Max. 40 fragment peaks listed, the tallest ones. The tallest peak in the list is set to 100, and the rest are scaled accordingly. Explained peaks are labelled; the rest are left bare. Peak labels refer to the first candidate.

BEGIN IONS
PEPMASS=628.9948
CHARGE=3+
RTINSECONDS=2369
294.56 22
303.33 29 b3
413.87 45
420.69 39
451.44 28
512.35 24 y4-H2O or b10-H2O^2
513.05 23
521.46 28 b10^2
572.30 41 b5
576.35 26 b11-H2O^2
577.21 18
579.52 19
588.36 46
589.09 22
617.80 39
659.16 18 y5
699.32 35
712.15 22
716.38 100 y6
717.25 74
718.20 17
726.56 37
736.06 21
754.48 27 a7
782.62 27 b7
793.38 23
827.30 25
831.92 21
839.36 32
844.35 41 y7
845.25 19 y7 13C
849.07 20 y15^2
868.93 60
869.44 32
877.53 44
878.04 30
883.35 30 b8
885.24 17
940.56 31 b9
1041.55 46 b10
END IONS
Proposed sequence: MGNLRPLTGTQGEIRQN
Reliability: secure, 99%
PTMs: none; Theoretical neutral mass: 1883.9636 Da; Mass error: -0.5 ppm; Observed mass: 1883.963 Da; Termini: one end was not made by the enzyme

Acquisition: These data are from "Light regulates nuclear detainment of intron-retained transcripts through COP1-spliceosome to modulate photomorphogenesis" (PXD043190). Material from Arabidopsis thaliana was analysed. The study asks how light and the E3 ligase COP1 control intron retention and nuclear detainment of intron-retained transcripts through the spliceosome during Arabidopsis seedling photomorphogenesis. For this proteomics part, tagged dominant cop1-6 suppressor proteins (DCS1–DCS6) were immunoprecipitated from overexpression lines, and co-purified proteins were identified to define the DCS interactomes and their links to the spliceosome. The sample: genotype: DCS5 overexpression (YFP tag); treatment: immunoprecipitation bait DCS5 (YFP tag). Proteins were digested with trypsin. Instrument = Orbitrap Fusion; fragmentation = HCD. Fragment masses are of low resolution, good to about 0.5 m/z.